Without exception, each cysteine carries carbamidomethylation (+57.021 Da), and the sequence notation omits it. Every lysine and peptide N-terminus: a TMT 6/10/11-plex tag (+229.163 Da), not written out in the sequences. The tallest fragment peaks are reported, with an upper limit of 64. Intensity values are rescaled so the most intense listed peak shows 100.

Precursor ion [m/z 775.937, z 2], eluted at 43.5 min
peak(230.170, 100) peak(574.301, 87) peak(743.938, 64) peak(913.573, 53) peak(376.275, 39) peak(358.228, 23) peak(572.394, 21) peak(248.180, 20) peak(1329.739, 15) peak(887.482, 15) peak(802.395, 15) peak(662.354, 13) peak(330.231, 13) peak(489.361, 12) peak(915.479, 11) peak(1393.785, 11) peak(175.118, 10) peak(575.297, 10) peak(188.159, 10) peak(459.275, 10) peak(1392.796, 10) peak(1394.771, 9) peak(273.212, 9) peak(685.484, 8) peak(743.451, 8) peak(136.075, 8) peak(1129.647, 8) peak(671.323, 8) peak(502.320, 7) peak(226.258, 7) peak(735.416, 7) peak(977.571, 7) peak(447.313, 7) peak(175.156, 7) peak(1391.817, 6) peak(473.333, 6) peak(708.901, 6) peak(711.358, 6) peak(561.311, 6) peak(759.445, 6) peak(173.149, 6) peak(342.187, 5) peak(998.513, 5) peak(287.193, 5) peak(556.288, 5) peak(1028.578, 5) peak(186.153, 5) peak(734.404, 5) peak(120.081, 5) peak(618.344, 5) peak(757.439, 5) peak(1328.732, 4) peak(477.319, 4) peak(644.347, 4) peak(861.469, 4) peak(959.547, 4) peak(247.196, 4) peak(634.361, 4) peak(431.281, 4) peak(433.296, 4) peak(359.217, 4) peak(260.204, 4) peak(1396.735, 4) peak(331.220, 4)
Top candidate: QTDPMIM[Oxidation]LK (0.99)
Formula: C62[13C]8H121N13[15N]2O19S2
Monoisotopic mass: 1549.8614 Da
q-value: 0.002
Matched peaks: 376.275: y1; 489.361: y2; 977.571: y6; 358.228: b1; 459.275: b2; 574.301: b3; 802.395: b5; 915.479: b6; 572.394: y3-CH4SO; 685.484: y4-CH4SO; 913.573: y6-CH4SO; 1129.647: y8-CH4SO; 556.288: b3-H2O; 998.513: b7-CH4SO; 330.231: a1; 431.281: a2; 887.482: a6; 743.938: precursor-CH4SO++; 230.170: tag ion

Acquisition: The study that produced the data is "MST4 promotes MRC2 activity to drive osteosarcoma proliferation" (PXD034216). The sample was sourced from Homo sapiens. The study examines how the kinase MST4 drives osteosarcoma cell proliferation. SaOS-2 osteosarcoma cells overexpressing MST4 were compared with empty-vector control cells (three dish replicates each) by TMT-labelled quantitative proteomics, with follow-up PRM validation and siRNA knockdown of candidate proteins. Sample conditions: strain: SaOS-2; material: osteosarcoma cells; tmt mix: MST4 overexpression and empty vector control, three replicates each. Proteolysis was carried out with trypsin. Acquisition details: instrument Orbitrap Fusion, fragmentation HCD.